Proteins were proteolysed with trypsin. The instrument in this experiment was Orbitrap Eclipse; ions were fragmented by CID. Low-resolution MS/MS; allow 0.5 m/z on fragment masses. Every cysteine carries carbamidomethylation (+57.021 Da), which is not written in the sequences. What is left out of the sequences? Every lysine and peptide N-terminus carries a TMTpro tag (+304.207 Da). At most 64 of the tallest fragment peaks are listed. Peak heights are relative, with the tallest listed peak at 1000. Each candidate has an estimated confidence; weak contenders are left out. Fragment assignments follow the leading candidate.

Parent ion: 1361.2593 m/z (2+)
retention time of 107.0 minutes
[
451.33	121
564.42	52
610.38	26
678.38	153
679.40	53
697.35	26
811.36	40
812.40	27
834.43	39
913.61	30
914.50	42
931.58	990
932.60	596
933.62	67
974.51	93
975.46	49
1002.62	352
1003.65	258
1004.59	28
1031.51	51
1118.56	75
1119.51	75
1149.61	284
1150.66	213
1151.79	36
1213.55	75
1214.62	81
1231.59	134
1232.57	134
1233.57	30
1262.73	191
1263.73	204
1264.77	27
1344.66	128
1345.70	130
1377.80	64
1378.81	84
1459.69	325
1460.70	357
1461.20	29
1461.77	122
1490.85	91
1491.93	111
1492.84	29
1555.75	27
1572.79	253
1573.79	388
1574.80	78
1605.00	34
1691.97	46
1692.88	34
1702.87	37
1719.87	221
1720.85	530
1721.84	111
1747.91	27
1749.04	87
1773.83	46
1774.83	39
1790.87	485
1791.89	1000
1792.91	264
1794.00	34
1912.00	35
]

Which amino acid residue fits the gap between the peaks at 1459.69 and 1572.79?
A difference of 113.10 is observed; it matches leucine or isoleucine (L/I), residue mass 113.08.

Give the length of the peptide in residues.
Residue count: 20.

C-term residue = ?
It is lysine (K).

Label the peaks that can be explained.
451.33 y1, 564.42 y2, 678.38 y3, 834.43 y5, 931.58 y6, 1002.62 y7, 1149.61 y8, 1262.73 y9, 1377.80 y10, 1490.85 y11, 1747.91 y14, 610.38 b3, 697.35 b4, 811.36 b5, 974.51 b6, 1031.51 b7, 1118.56 b8, 1231.59 b9, 1344.66 b10, 1459.69 b11, 1572.79 b12, 1719.87 b13, 1790.87 b14, 913.61 y6-H2O, 914.50 y6-NH3, 1213.55 b9-H2O, 1214.62 b9-NH3, 1555.75 b12-NH3, 1702.87 b13-NH3, 1773.83 b14-NH3, 812.40 b5 M+1, 932.60 y6 M+1, 975.46 b6 M+1, 1003.65 y7 M+1, 1150.66 y8 M+1, 1345.70 b10 M+1, 1460.70 b11 M+1, 1774.83 b14-NH3 M+1

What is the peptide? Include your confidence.
ASFSNYGSILDIFAPGVNIK
Confidence: 99%